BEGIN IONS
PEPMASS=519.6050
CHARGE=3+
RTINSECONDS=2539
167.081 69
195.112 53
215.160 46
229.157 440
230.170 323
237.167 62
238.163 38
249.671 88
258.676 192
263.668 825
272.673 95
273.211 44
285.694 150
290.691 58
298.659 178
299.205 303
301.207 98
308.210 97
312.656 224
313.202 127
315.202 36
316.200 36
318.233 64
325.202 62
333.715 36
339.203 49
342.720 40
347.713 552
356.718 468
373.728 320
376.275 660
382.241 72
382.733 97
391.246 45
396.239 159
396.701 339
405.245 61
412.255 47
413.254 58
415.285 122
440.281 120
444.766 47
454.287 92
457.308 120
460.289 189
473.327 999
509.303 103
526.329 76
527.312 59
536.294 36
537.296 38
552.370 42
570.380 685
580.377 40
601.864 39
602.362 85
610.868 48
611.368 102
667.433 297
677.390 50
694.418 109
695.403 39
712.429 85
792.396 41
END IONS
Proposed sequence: (tmt)-ARS(ph)VS(ph)PPPK(tmt) (prob. 99%)
Mods: a TMT 6/10/11-plex tag on the N-terminus, phosphorylation on S3, phosphorylation on S5 and a TMT 6/10/11-plex tag on K9; Formula: C57[13C]8H113N15[15N]2O22P2; Monoisotopic mass: 1555.7930 Da; Mass error: +0.1 ppm; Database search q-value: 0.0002; Protein's organism: Homo sapiens; Order taken from the database: V4-S5
Explained peaks:
y1	376.28
y2	473.33
y2^2	237.17
y3	570.38
y3^2	285.69
y4	667.43
b1	301.21
b2	457.31
b2^2	229.16
b3^2	312.66
y3-H2O	552.37
b2-NH3	440.28
b3-H3PO4	526.33
b3-H3PO4^2	263.67
b4-H3PO4^2	313.20
b5-H3PO4	792.40
b5-H3PO4^2	396.70
a1	273.21
internal-PP	195.11
intact tag	230.17

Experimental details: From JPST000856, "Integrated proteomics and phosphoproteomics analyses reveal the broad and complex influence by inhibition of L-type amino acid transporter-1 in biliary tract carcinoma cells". Sample species: Homo sapiens. The sample: strain: KKU-213; material: biliary tract cancer cells; extract: IMAC phosphopeptide enrichment. Digest: trypsin. Acquisition instrument: Q Exactive.